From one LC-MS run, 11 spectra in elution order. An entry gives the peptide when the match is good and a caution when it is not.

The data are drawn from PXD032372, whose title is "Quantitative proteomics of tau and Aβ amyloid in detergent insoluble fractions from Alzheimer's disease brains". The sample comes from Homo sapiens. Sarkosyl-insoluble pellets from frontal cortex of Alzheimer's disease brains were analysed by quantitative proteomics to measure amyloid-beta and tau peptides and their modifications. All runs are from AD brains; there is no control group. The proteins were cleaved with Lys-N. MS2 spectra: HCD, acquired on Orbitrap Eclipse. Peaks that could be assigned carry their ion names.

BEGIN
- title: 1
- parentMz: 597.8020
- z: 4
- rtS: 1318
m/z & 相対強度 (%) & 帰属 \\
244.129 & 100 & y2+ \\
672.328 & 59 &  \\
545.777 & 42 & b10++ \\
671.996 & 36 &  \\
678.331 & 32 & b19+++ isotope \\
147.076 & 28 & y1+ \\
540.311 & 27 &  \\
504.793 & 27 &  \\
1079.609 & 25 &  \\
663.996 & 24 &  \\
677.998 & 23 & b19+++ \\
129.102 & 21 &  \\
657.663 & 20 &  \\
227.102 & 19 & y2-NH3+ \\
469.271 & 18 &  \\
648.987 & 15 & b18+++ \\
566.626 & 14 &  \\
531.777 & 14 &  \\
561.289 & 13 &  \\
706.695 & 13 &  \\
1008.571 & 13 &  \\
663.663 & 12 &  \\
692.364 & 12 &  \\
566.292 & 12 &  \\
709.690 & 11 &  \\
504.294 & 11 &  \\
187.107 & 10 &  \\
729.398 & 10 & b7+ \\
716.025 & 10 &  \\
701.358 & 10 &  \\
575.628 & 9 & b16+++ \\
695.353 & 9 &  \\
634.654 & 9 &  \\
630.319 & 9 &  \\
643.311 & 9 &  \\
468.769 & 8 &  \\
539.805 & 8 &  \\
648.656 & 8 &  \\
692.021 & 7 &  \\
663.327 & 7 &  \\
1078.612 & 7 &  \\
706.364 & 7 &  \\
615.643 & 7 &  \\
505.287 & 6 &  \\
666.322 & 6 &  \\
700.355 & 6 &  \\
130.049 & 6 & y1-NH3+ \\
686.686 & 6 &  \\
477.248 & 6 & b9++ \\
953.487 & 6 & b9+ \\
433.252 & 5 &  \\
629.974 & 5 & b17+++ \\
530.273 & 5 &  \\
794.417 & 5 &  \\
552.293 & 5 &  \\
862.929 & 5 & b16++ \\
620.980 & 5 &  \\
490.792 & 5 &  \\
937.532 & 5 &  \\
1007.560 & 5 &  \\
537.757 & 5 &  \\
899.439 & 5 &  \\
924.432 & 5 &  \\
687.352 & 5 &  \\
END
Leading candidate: KRGSGKDSHHPAR[+0.9840]TAHYGSLPQ (30%)
Neutral mass: 2387.179 Da

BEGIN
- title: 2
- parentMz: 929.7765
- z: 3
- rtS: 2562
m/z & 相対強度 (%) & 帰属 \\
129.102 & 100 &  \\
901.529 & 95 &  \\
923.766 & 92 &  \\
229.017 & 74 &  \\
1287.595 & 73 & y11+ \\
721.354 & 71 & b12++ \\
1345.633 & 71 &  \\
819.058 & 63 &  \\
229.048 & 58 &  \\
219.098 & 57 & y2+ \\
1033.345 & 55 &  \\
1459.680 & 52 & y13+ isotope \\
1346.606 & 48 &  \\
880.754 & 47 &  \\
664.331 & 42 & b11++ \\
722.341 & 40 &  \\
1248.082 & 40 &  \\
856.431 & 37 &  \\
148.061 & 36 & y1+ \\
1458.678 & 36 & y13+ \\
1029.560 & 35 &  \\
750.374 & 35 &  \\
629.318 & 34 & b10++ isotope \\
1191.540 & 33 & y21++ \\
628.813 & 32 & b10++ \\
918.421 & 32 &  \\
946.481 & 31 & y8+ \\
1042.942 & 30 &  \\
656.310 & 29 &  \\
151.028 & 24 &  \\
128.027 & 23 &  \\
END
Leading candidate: KFQGIKHEC[+57.0215]QANGPEDLNRAC[+57.0215]IAE with an M+2 precursor (85%)
Matched intensity: 33% | Neutral mass: 2786.308 Da (M+2 peak) | Stretches of unproven order: K1-Q3, G4-Q10, P14-D16, L17-I22

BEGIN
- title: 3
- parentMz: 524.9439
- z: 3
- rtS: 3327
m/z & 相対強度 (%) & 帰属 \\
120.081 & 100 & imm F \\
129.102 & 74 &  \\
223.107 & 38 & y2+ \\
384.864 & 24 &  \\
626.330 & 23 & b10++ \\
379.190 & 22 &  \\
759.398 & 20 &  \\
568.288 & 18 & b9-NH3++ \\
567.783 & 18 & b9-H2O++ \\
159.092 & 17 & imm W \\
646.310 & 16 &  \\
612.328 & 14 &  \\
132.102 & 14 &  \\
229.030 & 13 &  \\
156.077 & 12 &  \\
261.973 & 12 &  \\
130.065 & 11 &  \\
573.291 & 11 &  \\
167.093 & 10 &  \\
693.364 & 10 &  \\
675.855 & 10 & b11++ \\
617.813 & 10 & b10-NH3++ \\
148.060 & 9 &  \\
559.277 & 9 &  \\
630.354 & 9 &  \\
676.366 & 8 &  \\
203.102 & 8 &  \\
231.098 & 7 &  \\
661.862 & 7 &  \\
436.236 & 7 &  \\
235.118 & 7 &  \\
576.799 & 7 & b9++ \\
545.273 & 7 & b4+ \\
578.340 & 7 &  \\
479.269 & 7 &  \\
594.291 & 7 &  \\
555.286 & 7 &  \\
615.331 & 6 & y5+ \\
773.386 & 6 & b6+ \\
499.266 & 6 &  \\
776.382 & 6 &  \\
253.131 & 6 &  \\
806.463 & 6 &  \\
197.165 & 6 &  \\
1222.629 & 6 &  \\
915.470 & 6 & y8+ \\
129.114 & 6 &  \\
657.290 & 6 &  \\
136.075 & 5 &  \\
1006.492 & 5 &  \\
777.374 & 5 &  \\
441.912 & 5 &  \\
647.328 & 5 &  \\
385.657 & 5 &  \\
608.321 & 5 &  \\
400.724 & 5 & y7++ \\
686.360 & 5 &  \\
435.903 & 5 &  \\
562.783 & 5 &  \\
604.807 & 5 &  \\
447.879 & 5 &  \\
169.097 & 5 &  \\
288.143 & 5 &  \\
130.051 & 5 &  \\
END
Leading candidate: KTEWLDGKH[+57.0215]VVFG (70%)
Neutral mass: 1571.810 Da

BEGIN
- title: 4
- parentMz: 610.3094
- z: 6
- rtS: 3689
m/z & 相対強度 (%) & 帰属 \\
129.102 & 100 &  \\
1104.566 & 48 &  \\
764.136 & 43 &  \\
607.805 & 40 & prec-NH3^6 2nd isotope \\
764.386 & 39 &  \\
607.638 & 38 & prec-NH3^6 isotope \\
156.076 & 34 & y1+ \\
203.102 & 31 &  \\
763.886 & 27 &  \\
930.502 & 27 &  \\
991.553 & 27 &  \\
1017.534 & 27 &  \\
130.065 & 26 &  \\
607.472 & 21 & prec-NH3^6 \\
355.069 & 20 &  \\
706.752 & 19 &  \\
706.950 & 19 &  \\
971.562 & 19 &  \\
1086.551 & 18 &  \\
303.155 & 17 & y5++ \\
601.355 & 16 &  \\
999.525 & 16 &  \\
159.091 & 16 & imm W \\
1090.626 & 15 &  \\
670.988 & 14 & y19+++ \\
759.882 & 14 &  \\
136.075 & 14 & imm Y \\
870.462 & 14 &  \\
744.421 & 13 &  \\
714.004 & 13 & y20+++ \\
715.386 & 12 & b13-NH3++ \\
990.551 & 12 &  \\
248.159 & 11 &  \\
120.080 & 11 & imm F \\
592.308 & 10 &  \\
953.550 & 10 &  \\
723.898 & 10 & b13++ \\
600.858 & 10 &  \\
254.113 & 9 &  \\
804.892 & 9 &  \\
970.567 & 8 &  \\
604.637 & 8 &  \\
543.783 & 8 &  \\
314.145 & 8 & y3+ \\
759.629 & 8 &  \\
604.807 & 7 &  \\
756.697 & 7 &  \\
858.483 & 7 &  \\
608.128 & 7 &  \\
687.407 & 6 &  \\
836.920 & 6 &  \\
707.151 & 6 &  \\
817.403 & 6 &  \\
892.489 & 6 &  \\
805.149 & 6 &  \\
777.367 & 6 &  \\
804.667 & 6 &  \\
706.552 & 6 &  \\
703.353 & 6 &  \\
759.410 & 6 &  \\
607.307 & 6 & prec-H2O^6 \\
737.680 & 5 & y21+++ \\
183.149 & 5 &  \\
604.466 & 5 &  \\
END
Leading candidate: KGR[+14.0157]GLSLSRFSWGAEGQRPGFGYGGRASDYKSAH (15%); else KGRGLSLSR[+14.0157]FSWGAEGQRPGFGYGGRASDYKSAH (15%)
Localization is not certain.
Neutral mass: 3655.813 Da

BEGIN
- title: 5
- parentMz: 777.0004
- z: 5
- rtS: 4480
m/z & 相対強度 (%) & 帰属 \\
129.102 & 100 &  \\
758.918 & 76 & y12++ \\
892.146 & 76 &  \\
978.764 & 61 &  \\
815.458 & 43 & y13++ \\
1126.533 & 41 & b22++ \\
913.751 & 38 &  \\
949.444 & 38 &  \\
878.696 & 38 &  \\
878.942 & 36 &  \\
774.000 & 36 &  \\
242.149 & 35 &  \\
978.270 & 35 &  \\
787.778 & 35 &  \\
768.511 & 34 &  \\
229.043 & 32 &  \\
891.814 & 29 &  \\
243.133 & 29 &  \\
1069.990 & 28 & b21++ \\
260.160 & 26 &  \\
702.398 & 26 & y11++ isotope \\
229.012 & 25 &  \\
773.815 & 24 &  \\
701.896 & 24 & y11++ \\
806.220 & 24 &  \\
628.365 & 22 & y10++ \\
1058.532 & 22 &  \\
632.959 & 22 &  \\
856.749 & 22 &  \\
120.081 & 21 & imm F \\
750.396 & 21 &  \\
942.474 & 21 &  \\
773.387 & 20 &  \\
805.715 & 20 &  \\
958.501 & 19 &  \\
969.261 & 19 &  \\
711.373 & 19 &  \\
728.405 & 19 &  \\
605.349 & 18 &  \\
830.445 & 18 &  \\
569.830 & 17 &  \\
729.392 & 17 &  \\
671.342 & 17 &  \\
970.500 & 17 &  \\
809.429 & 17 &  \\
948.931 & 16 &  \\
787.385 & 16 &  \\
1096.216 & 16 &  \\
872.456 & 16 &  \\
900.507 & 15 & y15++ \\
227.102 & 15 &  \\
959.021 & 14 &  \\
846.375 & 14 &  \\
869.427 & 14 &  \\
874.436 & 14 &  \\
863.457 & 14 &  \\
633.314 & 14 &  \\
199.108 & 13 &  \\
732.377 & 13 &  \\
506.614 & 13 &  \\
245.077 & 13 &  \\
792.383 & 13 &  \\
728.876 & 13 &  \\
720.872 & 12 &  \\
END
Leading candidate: KIEPELDGSAQVTSHDASTN[+0.9840]GLINFIKQQREARVQ (55%)
Neutral mass: 3879.966 Da

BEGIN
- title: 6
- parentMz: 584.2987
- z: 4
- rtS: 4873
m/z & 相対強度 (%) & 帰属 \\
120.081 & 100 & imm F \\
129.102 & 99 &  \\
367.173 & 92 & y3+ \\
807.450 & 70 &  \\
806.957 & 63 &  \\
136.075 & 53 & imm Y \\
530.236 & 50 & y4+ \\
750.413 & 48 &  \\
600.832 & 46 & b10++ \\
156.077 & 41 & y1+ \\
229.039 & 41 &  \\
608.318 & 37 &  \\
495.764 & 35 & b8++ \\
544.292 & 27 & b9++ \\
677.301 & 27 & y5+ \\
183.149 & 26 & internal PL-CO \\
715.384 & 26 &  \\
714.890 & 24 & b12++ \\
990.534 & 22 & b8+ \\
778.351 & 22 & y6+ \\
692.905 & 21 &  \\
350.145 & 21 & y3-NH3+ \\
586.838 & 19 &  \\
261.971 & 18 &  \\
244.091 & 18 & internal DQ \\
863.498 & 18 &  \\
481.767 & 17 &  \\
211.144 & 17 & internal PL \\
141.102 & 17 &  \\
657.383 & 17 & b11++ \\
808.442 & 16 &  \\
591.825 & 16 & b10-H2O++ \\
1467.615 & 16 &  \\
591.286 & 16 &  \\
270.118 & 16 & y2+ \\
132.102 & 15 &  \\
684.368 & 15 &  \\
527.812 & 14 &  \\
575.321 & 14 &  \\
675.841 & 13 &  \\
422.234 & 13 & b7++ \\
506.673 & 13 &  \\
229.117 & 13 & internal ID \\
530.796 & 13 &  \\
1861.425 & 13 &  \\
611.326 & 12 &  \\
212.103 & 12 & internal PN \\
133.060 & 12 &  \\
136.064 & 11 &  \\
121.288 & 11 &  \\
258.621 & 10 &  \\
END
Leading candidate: KK[+57.0215]LGTEEFPLIDQTFYPNH (35%); else KKLGTE[+57.0215]EFPLIDQTFYPNH (25%); else KKLGTEE[+57.0215]FPLIDQTFYPNH (10%)
Localization is not certain.
Neutral mass: 2333.166 Da

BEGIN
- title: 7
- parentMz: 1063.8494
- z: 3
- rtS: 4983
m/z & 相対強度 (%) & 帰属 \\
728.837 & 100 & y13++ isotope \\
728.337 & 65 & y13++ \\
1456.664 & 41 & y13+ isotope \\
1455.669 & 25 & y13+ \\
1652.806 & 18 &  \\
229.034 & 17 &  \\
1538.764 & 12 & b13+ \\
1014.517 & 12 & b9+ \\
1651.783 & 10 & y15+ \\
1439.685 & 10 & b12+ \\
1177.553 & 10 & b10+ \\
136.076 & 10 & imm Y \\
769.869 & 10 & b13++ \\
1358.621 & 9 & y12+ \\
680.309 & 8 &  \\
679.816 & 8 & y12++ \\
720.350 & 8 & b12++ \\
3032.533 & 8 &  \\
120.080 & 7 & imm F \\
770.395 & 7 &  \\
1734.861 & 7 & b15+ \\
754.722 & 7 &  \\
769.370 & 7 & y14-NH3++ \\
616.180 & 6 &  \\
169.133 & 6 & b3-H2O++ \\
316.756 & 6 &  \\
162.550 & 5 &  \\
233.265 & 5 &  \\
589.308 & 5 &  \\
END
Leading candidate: KLLSQEEGEYFN[+0.9840]VPVPPEGSEANEELRQ (50%)
Neutral mass: 3188.526 Da

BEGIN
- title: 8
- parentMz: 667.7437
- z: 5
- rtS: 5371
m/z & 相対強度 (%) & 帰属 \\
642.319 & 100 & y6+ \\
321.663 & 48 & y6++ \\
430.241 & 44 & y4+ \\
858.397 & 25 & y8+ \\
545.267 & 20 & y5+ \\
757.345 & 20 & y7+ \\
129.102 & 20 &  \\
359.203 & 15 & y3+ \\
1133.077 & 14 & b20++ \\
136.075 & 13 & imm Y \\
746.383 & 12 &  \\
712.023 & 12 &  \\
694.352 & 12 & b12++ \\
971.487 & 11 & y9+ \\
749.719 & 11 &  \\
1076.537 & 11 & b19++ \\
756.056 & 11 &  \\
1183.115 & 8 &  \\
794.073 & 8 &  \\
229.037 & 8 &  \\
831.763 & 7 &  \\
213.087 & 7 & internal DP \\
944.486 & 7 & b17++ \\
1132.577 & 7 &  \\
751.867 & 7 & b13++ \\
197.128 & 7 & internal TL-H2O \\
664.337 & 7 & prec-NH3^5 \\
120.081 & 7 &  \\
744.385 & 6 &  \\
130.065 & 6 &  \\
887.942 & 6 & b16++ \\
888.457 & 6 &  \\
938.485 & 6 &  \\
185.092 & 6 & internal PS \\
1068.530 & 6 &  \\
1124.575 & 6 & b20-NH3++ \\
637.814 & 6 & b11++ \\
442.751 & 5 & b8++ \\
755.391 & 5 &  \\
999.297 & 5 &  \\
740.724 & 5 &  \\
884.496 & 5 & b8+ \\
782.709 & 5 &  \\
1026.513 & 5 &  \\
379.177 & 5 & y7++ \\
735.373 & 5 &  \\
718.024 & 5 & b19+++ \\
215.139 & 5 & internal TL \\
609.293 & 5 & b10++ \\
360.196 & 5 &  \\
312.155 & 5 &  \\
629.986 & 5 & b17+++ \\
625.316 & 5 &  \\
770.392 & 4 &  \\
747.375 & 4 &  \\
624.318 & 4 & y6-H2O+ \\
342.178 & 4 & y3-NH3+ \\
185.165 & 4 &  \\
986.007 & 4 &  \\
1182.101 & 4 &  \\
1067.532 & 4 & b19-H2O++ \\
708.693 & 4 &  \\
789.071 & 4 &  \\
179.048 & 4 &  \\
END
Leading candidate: KNRPTSISW[+31.9898]DGLDSGKLYTLVLTDPDAPSR (90%)
Matched intensity: 67% | Neutral mass: 3333.682 Da | Stretches of unproven order: K1-S8, W9-D10, S14-K16, Y18-T19, P28-R30

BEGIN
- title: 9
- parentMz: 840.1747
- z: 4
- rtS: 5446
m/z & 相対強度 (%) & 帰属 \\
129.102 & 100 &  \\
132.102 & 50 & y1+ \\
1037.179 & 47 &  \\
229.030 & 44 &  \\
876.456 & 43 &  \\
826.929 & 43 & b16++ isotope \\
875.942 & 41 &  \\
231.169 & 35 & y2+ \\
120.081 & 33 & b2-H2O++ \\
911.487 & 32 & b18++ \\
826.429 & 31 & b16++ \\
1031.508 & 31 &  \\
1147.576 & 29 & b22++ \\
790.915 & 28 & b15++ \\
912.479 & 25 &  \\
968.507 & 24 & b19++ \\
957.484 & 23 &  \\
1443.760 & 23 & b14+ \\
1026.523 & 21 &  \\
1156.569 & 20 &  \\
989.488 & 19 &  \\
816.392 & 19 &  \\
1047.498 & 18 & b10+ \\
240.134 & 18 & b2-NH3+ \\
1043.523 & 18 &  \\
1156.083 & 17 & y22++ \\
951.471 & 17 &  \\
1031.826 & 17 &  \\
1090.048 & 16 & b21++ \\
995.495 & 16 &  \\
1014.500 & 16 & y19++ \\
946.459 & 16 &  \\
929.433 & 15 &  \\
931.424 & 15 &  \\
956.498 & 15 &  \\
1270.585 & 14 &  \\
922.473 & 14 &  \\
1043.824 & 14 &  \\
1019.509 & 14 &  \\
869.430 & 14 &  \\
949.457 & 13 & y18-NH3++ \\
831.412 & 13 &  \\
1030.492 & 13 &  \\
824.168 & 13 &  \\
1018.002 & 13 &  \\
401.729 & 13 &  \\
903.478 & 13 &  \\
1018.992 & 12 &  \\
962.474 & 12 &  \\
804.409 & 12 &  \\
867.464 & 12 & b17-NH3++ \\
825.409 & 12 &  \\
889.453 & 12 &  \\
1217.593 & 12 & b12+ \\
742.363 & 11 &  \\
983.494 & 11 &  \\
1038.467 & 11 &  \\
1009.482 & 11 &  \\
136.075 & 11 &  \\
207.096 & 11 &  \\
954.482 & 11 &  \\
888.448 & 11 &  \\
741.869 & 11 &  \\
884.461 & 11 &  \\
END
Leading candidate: KQTIGNSC[+57.0215]GTIGLIHAVANN[+0.9840]QDKLGFEDGSVL (65%); else KQTIGNSC[+57.0215]GTIGLIHAVANNQ[+0.9840]DKLGFEDGSVL (15%); else KQTIGNSC[+57.0215]GTIGLIHAVAN[+0.9840]NQDKLGFEDGSVL (5%)
Localization is not certain.
Neutral mass: 3356.670 Da

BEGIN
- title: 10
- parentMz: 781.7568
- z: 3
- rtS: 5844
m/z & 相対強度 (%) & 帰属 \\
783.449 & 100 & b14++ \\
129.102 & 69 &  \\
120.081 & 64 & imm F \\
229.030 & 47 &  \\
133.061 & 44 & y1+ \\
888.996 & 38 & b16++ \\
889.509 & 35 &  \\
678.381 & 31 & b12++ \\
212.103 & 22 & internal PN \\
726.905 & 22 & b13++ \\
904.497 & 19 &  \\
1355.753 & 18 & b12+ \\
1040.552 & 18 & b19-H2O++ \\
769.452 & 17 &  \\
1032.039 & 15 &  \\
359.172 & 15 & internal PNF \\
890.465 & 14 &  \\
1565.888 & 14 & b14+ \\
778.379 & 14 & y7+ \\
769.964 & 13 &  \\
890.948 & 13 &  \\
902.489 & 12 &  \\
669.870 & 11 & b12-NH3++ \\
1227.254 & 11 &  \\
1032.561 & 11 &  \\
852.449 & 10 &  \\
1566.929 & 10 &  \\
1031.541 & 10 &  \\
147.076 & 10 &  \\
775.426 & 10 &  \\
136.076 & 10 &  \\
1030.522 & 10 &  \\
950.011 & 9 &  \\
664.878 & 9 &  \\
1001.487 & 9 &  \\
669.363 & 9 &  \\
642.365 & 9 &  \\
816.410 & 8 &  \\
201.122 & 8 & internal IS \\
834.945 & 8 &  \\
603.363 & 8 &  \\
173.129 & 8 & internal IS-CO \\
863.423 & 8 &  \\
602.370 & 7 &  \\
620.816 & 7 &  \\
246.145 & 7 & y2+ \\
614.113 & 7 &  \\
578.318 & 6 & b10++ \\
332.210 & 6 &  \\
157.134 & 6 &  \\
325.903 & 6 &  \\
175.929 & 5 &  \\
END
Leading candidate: KLLEGEESRISLPLPNFSSLN (90%)
Matched intensity: 49% | Neutral mass: 2342.249 Da | Stretches of unproven order: K1-I10, S11-L12, P15-N16, F17-S19

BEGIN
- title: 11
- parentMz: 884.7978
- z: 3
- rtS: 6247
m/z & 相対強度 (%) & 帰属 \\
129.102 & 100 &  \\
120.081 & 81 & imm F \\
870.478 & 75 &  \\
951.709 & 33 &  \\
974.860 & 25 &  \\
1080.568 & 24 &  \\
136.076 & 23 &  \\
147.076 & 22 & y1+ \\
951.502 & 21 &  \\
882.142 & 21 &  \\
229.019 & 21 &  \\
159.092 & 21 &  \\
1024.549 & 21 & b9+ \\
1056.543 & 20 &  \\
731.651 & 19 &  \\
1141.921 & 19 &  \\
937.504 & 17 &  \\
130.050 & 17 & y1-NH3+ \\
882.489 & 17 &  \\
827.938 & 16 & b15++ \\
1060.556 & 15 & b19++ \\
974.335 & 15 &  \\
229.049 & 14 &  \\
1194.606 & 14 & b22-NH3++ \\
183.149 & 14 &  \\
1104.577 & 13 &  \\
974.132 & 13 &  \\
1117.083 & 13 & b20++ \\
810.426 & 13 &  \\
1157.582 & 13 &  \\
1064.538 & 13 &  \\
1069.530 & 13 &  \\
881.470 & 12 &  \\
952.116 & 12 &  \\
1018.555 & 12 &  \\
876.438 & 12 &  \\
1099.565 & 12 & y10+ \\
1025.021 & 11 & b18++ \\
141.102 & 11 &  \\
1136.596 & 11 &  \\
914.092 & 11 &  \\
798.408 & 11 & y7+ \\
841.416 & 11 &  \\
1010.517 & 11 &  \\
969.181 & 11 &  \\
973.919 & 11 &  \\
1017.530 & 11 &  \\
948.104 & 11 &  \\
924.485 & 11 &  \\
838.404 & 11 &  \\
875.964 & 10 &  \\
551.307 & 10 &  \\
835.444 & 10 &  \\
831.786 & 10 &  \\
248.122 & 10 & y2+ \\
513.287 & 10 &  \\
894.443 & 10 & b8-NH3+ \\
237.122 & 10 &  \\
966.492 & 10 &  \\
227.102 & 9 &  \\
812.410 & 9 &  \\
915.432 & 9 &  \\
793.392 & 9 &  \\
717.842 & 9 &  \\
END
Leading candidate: KVIHDNFGIVEGLMTTVH[+57.0215]AITATQ (40%)
Neutral mass: 2651.372 Da